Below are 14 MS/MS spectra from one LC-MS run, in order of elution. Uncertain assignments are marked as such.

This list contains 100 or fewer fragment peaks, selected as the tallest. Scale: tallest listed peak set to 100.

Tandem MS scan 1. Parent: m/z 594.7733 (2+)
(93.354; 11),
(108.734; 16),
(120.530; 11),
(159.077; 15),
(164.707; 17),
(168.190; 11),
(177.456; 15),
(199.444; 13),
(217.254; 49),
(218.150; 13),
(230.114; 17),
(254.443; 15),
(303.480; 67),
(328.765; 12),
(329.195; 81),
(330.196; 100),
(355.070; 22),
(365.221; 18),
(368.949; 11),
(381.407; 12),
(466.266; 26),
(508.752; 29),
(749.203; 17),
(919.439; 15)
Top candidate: not identified
Measured neutral mass: 1187.532 Da

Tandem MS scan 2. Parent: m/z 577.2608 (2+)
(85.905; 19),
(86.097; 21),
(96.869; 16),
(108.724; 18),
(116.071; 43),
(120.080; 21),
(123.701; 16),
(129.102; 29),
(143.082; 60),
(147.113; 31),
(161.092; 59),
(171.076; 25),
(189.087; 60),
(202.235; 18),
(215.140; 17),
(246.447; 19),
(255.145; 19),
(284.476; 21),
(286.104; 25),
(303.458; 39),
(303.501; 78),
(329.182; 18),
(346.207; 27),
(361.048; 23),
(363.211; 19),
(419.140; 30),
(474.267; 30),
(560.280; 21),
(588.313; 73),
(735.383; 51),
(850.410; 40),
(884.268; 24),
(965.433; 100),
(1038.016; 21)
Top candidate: not identified
Measured neutral mass: 1152.507 Da

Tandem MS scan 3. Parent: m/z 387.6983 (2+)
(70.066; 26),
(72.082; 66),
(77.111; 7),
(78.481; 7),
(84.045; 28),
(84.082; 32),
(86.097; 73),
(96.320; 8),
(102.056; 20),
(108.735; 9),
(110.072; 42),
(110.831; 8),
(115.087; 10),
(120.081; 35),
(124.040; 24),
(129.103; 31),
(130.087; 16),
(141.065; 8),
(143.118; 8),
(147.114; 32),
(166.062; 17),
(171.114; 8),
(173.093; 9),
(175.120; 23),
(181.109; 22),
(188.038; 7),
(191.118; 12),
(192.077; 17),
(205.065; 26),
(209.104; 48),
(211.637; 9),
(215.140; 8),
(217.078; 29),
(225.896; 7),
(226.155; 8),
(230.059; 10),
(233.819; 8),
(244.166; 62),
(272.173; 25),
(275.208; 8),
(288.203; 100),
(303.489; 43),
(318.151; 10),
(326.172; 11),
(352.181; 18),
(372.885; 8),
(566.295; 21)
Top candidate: unknown
Measured neutral mass: 773.382 Da

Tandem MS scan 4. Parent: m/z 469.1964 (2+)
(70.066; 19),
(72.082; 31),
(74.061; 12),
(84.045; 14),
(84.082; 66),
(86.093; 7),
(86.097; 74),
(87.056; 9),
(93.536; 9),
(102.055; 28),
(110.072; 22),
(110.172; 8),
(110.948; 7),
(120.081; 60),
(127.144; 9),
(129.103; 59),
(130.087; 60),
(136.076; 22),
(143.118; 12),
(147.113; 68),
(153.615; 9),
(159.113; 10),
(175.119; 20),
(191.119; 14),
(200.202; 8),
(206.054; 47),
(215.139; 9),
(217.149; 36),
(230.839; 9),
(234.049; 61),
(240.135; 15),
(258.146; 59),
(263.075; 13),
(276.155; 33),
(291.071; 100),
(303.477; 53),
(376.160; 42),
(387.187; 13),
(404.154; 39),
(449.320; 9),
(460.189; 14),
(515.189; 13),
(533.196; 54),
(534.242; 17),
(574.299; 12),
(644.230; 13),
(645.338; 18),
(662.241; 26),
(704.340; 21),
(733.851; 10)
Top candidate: not identified
Measured neutral mass: 936.378 Da

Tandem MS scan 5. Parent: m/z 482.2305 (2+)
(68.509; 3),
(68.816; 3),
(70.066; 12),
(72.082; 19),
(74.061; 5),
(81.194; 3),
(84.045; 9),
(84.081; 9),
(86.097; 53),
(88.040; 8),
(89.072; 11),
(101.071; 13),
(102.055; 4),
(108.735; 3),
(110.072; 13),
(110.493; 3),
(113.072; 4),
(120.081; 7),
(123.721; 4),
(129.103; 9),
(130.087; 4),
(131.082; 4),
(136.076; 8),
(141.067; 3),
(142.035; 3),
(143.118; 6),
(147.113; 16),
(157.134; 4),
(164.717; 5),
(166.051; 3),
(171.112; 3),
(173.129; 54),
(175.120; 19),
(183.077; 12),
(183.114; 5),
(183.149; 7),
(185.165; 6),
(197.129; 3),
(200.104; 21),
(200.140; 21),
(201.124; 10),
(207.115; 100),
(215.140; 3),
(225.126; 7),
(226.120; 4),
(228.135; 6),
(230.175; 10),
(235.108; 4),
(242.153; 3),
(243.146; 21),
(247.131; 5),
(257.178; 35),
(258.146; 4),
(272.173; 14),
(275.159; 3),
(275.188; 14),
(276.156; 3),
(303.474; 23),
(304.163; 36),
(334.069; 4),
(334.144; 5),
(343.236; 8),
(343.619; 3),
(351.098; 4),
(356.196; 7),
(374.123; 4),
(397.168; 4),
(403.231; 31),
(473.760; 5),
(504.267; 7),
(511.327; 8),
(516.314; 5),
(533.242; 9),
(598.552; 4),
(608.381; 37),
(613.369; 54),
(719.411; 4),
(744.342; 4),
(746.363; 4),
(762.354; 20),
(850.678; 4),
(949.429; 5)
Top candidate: no reliable match
Measured neutral mass: 962.446 Da

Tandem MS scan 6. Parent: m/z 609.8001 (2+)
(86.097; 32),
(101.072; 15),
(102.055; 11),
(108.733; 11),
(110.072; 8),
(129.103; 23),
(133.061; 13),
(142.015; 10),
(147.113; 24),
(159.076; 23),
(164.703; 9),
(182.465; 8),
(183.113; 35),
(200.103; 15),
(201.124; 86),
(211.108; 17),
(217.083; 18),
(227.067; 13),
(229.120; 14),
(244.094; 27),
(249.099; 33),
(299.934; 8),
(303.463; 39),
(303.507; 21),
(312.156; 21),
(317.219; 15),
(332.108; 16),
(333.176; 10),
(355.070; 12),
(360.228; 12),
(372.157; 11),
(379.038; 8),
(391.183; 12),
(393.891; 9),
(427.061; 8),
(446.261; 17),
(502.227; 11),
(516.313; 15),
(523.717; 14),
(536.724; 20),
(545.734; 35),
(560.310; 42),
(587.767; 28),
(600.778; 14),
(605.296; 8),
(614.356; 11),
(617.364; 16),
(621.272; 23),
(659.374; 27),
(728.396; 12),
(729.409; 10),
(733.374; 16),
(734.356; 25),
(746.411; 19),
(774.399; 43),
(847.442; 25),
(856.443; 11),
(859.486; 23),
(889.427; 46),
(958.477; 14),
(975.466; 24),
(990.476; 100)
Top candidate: DQQLLTEEDK
Probability correct: 90%
Mass error: +6.6 ppm | Measured neutral mass: 1217.586 Da
Peak labels: 86.10 (immonium L/I), 101.07 (immonium Q), 102.06 (immonium E), 129.10 (y1-H2O+), 147.11 (y1+), 227.07 (b2-NH3+), 244.09 (b2+), 391.18 (y3+), 621.27 (y5+), 734.36 (y6+), 847.44 (y7+), 958.48 (y8-NH3+)

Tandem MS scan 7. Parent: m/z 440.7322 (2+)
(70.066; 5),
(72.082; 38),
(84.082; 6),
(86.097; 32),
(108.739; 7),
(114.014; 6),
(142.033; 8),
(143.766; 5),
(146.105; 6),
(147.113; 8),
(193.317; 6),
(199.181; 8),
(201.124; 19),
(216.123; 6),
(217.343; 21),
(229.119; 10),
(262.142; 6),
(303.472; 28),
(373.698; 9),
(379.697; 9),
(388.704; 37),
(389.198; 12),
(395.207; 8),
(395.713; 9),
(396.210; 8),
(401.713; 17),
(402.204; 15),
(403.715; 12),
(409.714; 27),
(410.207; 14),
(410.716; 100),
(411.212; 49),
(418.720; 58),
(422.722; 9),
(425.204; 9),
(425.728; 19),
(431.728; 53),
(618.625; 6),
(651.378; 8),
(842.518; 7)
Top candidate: no reliable match
Measured neutral mass: 879.450 Da

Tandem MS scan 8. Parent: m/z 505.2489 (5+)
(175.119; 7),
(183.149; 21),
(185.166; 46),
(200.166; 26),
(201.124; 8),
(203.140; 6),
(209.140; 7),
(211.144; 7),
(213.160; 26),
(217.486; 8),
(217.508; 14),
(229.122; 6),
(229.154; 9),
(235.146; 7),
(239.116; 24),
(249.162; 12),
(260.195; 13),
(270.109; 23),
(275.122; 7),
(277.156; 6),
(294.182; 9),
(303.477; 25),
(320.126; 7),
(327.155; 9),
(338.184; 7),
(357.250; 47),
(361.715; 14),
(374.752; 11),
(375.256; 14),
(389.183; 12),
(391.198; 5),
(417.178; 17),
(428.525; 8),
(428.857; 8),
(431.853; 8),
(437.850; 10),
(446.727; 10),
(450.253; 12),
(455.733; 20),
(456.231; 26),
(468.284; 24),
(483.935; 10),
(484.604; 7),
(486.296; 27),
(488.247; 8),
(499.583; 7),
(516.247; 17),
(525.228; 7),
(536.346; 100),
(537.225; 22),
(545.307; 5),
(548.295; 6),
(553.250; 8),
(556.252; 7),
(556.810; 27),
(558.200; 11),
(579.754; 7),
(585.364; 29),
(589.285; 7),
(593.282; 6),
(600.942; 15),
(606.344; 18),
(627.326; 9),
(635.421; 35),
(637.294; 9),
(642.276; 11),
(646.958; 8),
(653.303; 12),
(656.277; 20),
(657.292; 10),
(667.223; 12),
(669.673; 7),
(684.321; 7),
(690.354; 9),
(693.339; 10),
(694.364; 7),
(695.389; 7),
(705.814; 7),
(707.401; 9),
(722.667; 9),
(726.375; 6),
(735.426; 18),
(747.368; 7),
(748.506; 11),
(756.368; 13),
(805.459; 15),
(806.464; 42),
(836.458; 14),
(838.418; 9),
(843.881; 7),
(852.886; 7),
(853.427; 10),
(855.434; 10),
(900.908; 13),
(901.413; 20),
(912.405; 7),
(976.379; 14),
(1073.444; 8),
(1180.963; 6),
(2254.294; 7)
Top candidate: unknown
Measured neutral mass: 2521.208 Da

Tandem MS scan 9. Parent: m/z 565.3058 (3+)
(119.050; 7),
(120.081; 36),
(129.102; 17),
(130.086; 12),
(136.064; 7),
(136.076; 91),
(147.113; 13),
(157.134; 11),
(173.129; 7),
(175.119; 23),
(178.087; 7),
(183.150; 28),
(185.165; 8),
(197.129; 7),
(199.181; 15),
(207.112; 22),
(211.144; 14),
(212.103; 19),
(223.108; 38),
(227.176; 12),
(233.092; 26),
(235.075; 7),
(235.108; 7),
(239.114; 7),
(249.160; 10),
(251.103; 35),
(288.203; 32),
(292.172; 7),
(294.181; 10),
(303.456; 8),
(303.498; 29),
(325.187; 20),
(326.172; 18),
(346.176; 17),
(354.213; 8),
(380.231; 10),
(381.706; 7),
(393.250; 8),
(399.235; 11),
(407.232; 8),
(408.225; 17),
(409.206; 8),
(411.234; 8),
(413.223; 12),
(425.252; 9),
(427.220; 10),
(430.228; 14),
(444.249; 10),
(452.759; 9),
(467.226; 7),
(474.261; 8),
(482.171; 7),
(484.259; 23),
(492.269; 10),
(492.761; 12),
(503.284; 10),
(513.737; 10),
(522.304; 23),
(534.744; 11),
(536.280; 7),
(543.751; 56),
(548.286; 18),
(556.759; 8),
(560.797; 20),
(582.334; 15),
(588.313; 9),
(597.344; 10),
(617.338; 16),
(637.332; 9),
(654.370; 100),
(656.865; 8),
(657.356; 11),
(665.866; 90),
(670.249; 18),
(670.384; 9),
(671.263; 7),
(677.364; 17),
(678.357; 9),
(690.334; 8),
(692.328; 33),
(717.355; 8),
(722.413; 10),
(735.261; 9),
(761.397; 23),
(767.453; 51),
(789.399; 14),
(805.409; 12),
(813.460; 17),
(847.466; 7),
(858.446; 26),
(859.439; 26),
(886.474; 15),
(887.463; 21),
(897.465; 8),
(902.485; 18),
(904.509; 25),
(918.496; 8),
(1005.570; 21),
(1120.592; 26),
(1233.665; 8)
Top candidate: no confident match
Measured neutral mass: 1692.896 Da

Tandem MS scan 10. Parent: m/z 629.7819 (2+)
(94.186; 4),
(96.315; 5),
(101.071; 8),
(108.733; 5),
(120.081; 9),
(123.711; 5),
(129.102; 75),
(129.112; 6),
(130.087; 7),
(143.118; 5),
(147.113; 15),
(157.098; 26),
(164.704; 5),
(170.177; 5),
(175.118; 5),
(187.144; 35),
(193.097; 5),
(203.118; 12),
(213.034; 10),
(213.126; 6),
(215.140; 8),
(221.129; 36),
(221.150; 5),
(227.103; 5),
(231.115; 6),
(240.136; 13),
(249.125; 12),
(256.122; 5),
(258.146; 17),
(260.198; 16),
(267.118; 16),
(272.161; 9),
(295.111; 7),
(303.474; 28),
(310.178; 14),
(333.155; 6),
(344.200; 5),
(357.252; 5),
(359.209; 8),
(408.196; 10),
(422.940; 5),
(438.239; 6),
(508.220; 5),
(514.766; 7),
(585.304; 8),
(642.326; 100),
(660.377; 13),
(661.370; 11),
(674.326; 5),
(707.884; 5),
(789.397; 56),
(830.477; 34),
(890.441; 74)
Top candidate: unassigned
Measured neutral mass: 1257.549 Da

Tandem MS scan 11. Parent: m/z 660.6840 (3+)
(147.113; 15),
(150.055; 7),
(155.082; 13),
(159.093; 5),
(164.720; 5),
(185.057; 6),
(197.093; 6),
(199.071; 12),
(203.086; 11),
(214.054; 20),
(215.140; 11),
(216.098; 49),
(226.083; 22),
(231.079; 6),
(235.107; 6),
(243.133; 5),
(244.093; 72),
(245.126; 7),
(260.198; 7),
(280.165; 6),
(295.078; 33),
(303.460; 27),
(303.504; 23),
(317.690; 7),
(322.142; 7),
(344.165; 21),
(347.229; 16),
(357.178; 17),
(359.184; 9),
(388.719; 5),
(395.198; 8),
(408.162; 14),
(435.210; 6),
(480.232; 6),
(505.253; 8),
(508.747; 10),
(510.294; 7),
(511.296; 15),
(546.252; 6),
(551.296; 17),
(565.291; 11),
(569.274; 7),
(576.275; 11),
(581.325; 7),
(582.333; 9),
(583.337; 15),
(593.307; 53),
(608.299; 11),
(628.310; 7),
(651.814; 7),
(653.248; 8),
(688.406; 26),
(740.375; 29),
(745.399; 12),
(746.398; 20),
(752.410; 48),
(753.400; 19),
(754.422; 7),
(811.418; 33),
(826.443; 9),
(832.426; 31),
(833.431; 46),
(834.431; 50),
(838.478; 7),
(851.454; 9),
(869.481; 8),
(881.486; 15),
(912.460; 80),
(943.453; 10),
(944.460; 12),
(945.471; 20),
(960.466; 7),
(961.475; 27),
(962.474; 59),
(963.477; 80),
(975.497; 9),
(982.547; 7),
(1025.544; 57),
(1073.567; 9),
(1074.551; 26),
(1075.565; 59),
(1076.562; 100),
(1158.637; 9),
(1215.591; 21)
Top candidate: GPSSGSLHVGHLVPFIM[Oxidation]TK
Probability correct: 70%
Measured neutral mass: 1979.030 Da
Peak labels: 147.11 (y1+), 155.08 (b2+), 395.20 (y3+), 508.75 (b11++), 565.29 (b12++), 688.41 (y6-CH4SO+), 752.41 (y6+), 754.42 (y13++), 826.44 (y15++), 834.43 (y7-NH3+), 851.45 (y7+), 1158.64 (y10+)

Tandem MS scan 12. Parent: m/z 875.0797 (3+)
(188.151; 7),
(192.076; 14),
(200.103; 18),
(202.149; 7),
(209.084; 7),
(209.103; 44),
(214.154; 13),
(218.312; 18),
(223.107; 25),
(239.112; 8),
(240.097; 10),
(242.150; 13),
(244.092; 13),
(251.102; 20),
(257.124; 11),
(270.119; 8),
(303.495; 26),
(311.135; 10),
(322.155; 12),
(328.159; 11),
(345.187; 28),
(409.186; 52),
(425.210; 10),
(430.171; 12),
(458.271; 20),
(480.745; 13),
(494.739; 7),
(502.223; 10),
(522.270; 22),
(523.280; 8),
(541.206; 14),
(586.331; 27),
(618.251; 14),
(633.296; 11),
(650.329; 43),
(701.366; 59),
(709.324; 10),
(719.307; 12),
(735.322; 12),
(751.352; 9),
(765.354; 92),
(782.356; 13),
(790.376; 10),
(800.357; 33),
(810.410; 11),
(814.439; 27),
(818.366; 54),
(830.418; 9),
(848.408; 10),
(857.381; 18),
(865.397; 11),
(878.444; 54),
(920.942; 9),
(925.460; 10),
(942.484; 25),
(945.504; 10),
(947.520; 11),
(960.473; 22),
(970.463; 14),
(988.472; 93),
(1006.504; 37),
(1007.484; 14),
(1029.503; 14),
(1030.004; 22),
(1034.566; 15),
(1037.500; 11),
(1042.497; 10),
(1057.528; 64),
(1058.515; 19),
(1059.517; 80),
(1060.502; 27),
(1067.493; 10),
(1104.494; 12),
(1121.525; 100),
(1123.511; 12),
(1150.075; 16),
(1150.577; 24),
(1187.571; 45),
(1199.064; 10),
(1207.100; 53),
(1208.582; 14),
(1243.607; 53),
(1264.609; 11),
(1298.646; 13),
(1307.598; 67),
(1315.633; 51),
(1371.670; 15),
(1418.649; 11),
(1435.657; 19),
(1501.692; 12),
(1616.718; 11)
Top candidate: unassigned
Measured neutral mass: 2622.217 Da

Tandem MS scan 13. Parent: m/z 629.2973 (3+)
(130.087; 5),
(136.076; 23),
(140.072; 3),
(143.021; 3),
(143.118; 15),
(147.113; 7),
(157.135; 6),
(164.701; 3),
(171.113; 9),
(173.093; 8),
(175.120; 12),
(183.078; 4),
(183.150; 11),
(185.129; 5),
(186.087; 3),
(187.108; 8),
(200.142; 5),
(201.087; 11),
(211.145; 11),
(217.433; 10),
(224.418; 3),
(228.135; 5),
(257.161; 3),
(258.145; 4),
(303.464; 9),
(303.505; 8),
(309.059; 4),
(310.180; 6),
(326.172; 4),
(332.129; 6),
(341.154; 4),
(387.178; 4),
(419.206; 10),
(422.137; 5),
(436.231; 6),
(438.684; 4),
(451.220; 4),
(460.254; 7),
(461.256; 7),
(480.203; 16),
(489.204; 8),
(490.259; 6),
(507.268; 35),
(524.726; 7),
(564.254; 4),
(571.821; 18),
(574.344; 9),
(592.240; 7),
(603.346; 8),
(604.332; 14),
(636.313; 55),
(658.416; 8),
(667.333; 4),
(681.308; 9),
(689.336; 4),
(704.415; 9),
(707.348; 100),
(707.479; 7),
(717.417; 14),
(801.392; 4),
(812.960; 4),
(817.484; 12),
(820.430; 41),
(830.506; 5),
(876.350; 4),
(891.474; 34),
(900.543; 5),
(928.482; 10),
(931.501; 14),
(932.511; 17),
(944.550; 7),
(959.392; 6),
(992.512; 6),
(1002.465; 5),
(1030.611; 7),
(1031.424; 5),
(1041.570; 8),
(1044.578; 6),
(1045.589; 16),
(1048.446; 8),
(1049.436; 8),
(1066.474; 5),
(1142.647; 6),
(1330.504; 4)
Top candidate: none found
Measured neutral mass: 1884.870 Da

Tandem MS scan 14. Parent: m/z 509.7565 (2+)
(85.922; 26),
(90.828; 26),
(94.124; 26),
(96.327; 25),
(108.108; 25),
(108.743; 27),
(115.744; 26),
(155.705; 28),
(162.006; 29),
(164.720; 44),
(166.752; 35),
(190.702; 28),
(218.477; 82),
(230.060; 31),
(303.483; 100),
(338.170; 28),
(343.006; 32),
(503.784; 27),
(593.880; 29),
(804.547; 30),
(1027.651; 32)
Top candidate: unidentified
Measured neutral mass: 1017.498 Da

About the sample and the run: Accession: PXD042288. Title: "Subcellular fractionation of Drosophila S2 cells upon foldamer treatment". In terms of species, the sample is from Drosophila melanogaster. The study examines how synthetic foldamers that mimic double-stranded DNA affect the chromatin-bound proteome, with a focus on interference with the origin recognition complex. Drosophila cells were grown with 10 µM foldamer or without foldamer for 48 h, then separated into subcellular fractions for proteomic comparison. Sample details: material: cultured cells; medium: Schneider's Drosophila medium; time: 48 h. The digest was prepared with trypsin. For these measurements the instrument was Q Exactive HF and fragmentation was done by HCD.